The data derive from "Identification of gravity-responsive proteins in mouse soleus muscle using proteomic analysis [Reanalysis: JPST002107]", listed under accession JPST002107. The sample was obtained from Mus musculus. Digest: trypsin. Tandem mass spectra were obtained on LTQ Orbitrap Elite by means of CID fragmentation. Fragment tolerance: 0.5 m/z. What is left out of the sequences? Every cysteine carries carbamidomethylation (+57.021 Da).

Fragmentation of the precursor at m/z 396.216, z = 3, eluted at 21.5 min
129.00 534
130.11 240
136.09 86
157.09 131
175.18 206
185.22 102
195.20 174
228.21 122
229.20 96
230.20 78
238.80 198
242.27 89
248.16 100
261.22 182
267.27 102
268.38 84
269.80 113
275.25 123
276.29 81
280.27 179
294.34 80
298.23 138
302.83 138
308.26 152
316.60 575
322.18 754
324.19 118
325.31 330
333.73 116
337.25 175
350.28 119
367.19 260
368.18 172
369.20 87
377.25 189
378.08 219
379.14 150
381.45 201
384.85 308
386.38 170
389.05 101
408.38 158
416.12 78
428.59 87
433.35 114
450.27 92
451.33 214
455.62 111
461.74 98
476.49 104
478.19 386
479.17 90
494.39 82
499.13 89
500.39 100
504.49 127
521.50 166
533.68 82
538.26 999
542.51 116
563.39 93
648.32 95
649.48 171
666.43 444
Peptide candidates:
* KAHALQSEFR 0.99
Modified residues: none
Formula: C52H83N17O15
Calculated mass: 1185.6255 Da
Taxon: Mus musculus
Residues the ladder does not order: K1-A2
Peak labels: 175.18 [y1], 261.22 [b5++], 322.18 [y2], 325.31 [b6++], 333.73 [y5++], 337.25 [b3], 408.38 [b4], 433.35 [b8++ or y3-H2O], 451.33 [y3], 494.39 [y8++], 538.26 [y4], 649.48 [b6], 666.43 [y5]